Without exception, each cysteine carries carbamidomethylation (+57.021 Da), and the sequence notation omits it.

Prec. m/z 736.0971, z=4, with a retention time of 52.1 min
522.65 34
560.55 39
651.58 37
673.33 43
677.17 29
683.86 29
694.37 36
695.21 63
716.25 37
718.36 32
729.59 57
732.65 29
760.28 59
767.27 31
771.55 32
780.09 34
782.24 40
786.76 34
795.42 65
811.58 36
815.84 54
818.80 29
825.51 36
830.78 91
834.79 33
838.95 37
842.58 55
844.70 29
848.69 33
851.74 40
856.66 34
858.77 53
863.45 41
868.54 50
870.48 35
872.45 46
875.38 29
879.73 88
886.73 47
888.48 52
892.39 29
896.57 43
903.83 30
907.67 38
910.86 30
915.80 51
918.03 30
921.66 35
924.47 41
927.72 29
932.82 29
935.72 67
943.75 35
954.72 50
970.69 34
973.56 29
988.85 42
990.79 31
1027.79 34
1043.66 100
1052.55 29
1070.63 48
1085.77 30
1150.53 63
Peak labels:
1043.66	y9
760.28	y14++
795.42	y15++ +A
896.57	y17++ +MA
1027.79	y19++ +FD
888.48	b10
1150.53	b12 +FD
677.17	b14++ +MA
932.82	b28+++
Peptide matches:
1. TSGGTDSPNAFDMAAMSGSLPETSKPTRK (0.90)
Precursor mass error: -0.0 ppm
Explained intensity: 18%
Cleavages seen: 6 of 28
Protein: Epsin-1 isoform X1 (EPN1, A0A6J0U5G0)
Location: 451-479
Organism: Pogona vitticeps
Precursor neutral mass: 2940.359 Da

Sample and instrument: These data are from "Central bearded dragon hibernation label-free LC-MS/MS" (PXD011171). Sample species: Pogona vitticeps. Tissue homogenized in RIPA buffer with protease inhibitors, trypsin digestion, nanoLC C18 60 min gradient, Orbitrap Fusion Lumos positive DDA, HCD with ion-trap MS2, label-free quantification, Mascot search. Cleavage enzyme: trypsin. Data acquired on Orbitrap Fusion Lumos. Fragment m/z values are accurate only to about 0.5.